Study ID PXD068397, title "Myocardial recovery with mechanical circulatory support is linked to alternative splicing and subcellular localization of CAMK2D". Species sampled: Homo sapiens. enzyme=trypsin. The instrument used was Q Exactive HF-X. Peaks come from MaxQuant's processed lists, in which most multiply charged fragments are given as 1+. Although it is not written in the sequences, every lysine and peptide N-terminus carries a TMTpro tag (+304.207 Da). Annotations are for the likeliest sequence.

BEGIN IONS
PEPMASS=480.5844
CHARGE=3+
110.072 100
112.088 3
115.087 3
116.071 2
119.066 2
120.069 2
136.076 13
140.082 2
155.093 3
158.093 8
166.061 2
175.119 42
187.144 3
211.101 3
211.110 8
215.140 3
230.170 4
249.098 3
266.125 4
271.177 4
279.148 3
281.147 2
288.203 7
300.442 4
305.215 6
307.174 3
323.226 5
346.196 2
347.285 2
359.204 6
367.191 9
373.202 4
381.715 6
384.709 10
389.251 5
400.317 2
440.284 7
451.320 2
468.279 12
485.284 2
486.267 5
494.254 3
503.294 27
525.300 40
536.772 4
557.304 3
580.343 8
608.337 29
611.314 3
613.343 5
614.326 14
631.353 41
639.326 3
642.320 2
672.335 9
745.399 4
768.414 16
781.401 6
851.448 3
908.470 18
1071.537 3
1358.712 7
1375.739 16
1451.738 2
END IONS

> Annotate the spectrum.
y1 +R 175.119
y2 +L 288.203
y3 +T 389.251
y4 +N 503.294
y5 +Q 631.353
y6 +H 768.414
y6 2+ 384.709
b1 +Y 468.279
b2 +G 525.300
b3 +M[Oxidation] 672.335
y1-NH3 158.093
y2-NH3 271.177
y4-H2O 485.284
y4-NH3 486.267
y5-H2O 613.343
y5-NH3 614.326
y5-H2O 2+ 307.174
y7-CH4SO 851.448
y8-CH4SO 908.470
b3-CH4SO 608.337
b4-CH4SO 745.399
a1 440.284
int. TL-CO 187.144
int. TL 215.140
int. HQ 266.125
H immonium 110.072
R-NH3 immonium 112.088
Y immonium 136.076
intact tag 305.215

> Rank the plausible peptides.
YGM[Oxidation]HQNTLR - 99%

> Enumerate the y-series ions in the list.
y1, y2, y3, y4, y5 and y6.

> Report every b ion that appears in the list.
b1, b2 and b3.